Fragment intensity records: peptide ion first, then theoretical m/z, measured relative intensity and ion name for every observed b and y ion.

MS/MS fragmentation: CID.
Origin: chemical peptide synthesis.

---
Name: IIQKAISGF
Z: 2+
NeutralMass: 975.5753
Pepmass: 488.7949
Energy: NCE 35
mz: [166.0863,223.1077,227.1754,242.1681,277.6867,310.1397,311.6816,334.2287,355.2340,375.7109,377.7447,406.2554,423.2238,432.2529,483.3289,494.2609,554.3661,622.3559,667.4501,750.4145,754.4822,811.5036,863.4985]
abundance: [0.30,0.10,0.36,0.02,0.01,0.23,0.05,0.02,0.14,0.13,0.02,0.26,0.12,0.14,0.02,0.02,0.06,0.22,0.39,1.00,0.12,0.22,0.04]
ann: ["y1","y2","b2","b4++","b5++","y3","y6++","b6++","b3","y7++","b7++","b8++","y4","y8++","b4","y5","b5","y6","b6","y7","b7","b8","y8"]

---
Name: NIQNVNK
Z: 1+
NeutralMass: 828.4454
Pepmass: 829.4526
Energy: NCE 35
mz: [261.1557,356.1928,360.2242,470.2358,474.2671,569.3042,602.3256,683.3471,715.4097]
abundance: [0.07,0.17,0.12,0.37,0.29,1.00,0.41,0.14,0.09]
ann: ["y2","b3","y3","b4","y4","b5","y5","b6","y6"]

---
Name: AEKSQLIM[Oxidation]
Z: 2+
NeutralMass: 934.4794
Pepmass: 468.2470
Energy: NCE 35
mz: [166.0532,201.0870,279.1373,329.1819,368.2071,385.7240,392.2214,432.7284,544.2725,607.3120,657.3566,735.4069,770.4407]
abundance: [0.74,0.32,0.26,0.11,0.79,0.21,0.16,0.11,0.11,0.16,0.26,0.63,1.00]
ann: ["y1","b2","y2","b3","y6++","b7++","y3","y7++","b5","y5","b6","y6","b7"]

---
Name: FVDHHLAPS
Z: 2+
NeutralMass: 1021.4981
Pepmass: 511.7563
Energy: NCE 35
mz: [203.1026,247.1441,274.1397,362.1711,375.1901,388.6879,410.7086,438.2221,459.2350,499.2299,524.2827,636.2889,661.3416,749.3729,776.3686,820.4100,875.4370,917.4628]
abundance: [0.51,0.02,0.07,0.02,0.02,0.03,0.07,0.03,0.46,0.05,0.01,0.06,0.03,0.16,0.11,1.00,0.01,0.02]
ann: ["y2","b2","y3","b3","b6++","y7++","b7++","y8++","b8++","b4","y5","b5","y6","b6","y7","b7","y8","b8"]

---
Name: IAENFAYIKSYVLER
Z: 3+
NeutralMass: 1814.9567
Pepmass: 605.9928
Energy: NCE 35
mz: [185.1284,417.2456,447.7558,504.2979,516.3140,585.8295,621.3481,679.3774,694.8823,751.9037,766.4094,816.4250,851.9436,922.4669]
abundance: [0.03,0.02,0.03,0.02,0.05,0.06,0.08,0.01,0.06,0.17,0.04,1.00,0.47,0.02]
ann: ["b2","y3","y7++","y8++","y4","y9++","y10++","y5","y11++","y12++","y6","y13++","y14++","b8"]

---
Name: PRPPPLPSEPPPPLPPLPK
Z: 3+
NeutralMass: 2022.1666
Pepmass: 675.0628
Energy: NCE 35
mz: [244.1656,254.1611,378.2318,421.7478,429.7760,478.3024,486.2691,526.8288,534.7955,551.3552,583.3218,591.3501,631.8482,658.4035,664.4392,683.3925,736.9166,739.9345,761.4920,785.4431,788.4609,842.4883,858.5447,885.5137,890.5114,955.5975,971.5309,1052.6503,1068.5836]
abundance: [0.02,0.06,0.02,0.01,0.18,0.22,0.13,1.00,0.16,0.05,0.14,0.02,0.06,0.21,0.09,0.03,0.07,0.07,0.05,0.02,0.01,0.04,0.11,0.18,0.06,0.12,0.65,0.18,0.03]
ann: ["y2","b2","b7++","b8++","y8++","y9++","b9++","y10++","b10++","y5","b11++","y11++","b12++","b6","y6","y13++","b14++","y14++","y7","b15++","y15++","b8","y8","y17++","b17++","y9","b9","y10","b10"]

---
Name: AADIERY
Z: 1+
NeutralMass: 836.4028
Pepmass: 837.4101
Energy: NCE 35
mz: [258.1085,338.1823,371.1925,467.2249,500.2351,580.3090,656.3362,695.3359]
abundance: [0.02,0.15,0.03,0.03,0.03,1.00,0.27,0.08]
ann: ["b3","y2","b4","y3","b5","y4","b6","y5"]

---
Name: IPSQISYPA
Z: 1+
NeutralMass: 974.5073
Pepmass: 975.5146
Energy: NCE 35
mz: [426.2347,539.3188,626.3508,678.3457,789.4141,862.4305,886.4669]
abundance: [0.26,0.12,0.06,0.02,1.00,0.02,0.09]
ann: ["b4","b5","b6","y6","b7","y8","b8"]

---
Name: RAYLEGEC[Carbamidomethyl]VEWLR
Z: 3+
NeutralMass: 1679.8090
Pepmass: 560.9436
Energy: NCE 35
mz: [175.1190,288.2030,302.1661,317.1714,345.6821,351.7003,391.2088,410.2034,431.7156,474.2823,490.2187,496.2369,504.2929,524.7477,539.7529,589.2690,603.3250,604.2742,633.3355,645.8110,690.3569,697.3139,702.3933,753.8559,819.3995,862.4240,979.4302,1048.4880,1078.4987,1207.5413]
abundance: [0.12,0.21,0.09,0.03,0.03,0.14,0.03,0.19,0.37,0.65,0.56,0.07,0.10,0.18,0.81,0.03,1.00,0.94,0.28,0.01,0.07,0.60,0.43,0.89,0.25,0.33,0.14,0.03,0.08,0.02]
ann: ["y1","y2","y4++","b5++","b6++","y5++","b3","b7++","y6++","y3","b8++","y7++","b4","y8++","b9++","y9++","y4","b10++","b5","y10++","b6","b11++","y5","b12++","b7","y6","b8","y8","b9","b10"]

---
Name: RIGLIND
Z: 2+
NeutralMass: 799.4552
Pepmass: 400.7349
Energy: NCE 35
mz: [134.0448,248.0877,270.1924,277.1947,327.2139,334.2161,361.1718,440.2980,531.2773,553.3820,667.4250]
abundance: [0.14,0.54,0.05,0.07,0.02,0.09,0.19,0.44,0.02,1.00,0.50]
ann: ["y1","y2","b2","b5++","b3","b6++","y3","b4","y5","b5","b6"]

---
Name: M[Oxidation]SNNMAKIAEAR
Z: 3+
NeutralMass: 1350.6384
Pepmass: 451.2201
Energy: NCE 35
mz: [175.1190,223.6215,235.0747,246.1561,280.1635,344.2110,375.1987,379.7296,397.1702,445.2498,446.2358,463.1606,489.2308,502.2713,553.7521,559.3198,589.2706,594.2010,602.8088,665.2382,687.4148,793.3331]
abundance: [0.03,0.03,0.03,0.33,0.07,0.09,0.21,0.10,0.05,1.00,0.31,0.05,0.03,0.10,0.09,0.43,0.09,0.14,0.34,0.05,0.03,0.03]
ann: ["y1","y4++","b2","y2","y5++","y6++","y3","y7++","b7++","y8++","y4","b4","b9++","y9++","b10++","y5","b11++","b5","y11++","b6","y6","b7"]

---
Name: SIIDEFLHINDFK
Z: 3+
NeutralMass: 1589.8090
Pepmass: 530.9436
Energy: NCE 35
mz: [201.1234,294.1812,581.7982,639.3117,649.3248,695.8537]
abundance: [0.05,0.02,0.01,0.10,0.01,1.00]
ann: ["b2","y2","y9++","y10++","b11++","y11++"]

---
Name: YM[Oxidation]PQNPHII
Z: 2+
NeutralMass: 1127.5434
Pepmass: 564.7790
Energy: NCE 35
mz: [311.1060,382.2449,409.7296,442.6896,479.2976,483.2473,499.2317,536.2173,593.3406,650.2603,818.4519]
abundance: [0.30,0.01,0.04,0.02,0.07,0.02,0.08,0.03,0.03,0.04,1.00]
ann: ["b2","y3","y7++","b7++","y4","y8++","b8++","b4","y5","b5","y7"]